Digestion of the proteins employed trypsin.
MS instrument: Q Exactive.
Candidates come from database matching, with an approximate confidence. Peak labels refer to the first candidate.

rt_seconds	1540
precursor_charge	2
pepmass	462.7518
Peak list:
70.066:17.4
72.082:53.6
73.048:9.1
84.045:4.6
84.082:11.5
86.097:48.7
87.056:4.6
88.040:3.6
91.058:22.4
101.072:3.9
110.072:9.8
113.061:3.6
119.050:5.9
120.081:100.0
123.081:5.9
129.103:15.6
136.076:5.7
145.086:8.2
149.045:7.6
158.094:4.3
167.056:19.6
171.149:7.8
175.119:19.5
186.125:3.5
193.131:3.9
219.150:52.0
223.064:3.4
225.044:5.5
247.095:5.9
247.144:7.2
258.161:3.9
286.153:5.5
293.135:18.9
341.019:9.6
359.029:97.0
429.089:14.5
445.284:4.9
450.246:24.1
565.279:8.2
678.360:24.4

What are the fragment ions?
- 72.082: immonium V
- 84.045: immonium Q-NH3
- 86.097: immonium L/I
- 88.040: immonium D
- 101.072: immonium Q
- 120.081: immonium F
- 158.094: y1-NH3+
- 175.119: y1+
- 219.150: a2+
- 247.144: b2+
- 286.153: y2-NH3+
- 450.246: y3+
- 565.279: y4+
- 678.360: y5+

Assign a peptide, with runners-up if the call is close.
FVLDFQR (almost certain)